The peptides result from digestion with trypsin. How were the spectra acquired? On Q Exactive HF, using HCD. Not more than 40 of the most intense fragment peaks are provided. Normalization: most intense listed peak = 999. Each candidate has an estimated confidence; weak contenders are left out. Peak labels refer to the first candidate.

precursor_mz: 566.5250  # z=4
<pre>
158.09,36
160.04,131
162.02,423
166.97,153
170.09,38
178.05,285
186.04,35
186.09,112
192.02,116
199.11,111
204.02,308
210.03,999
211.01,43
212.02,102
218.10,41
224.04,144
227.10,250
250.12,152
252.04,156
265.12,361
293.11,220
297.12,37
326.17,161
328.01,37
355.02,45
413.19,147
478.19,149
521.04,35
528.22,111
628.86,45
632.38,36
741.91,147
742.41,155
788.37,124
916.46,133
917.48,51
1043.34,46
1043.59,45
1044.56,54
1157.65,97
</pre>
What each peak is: y2 +CK (250.12) | y3 +Y (413.19) | y4 +D (528.22) | y6 +FI (788.37) | y7 +K (916.46) | y8 +K (1044.56) | y9 +L (1157.65) | y10++ +V (628.86) | y12++ +PE (741.91) | b2 +YE (293.11) | b4 +AN (478.19) | a2 (265.12) | PEV internal (326.17) | y12++ 13C (742.41)
Best hit: YEANMGDPEVLKKFIDYCK
How sure: secure
Competing matches: -
Mods: none | Monoisotopic mass: 2262.0701 Da | Precursor error: +0.4 ppm | Share of listed intensity explained: 35% | Backbone bonds with an ion: 11 of 18 | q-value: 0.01 | Stretches of unproven order: Y1-E2, A3-N4, M5-D7, P8-E9, F14-I15, C18-K19